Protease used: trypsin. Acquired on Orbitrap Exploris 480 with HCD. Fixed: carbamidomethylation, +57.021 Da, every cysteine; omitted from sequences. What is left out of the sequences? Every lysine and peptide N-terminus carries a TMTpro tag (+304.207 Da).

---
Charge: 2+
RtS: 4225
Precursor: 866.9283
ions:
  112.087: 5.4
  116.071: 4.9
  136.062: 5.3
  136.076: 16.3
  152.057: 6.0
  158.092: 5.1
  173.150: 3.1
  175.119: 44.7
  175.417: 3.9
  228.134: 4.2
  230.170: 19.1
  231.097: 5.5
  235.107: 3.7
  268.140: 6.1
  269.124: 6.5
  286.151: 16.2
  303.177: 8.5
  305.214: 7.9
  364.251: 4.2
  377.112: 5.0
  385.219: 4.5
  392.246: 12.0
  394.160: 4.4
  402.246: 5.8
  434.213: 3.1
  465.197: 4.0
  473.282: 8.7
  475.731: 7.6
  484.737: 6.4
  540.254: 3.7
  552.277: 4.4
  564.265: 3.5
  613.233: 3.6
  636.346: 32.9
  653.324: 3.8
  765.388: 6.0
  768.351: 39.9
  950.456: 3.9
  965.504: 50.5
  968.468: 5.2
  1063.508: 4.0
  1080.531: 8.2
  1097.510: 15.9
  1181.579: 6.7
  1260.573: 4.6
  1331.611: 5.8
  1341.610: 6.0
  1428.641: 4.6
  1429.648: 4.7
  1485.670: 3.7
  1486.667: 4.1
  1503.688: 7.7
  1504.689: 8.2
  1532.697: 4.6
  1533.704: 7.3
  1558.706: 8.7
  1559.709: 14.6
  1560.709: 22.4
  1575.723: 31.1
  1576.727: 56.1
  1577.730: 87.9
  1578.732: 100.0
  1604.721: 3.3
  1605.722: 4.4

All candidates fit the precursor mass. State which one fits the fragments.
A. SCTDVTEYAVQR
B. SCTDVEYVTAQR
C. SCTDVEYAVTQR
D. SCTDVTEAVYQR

Candidate A: SCTDVTEYAVQR. Matched ions (b and y): 18 for A, 10 for B, 10 for C and 14 for D.

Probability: 99%
Assignments:
965.504 y8
175.119 y1
768.351 b4
636.346 y5
136.076 Imm-Y
286.151 y2-17
1097.510 b7
392.246 b1
473.282 y4
303.177 y2
1080.531 y9
305.214 tag ion
1181.579 y10
1341.610 y11
765.388 y6
1331.611 b9
402.246 y3
112.087 Imm-R-17
968.468 b6
158.092 y1-17
377.112 CTD internal
1260.573 b8
385.219 y3-17
552.277 b2
394.160 TEY internal
364.251 a1
1063.508 y9-17
465.197 TEYA internal
950.456 b6-18
653.324 b3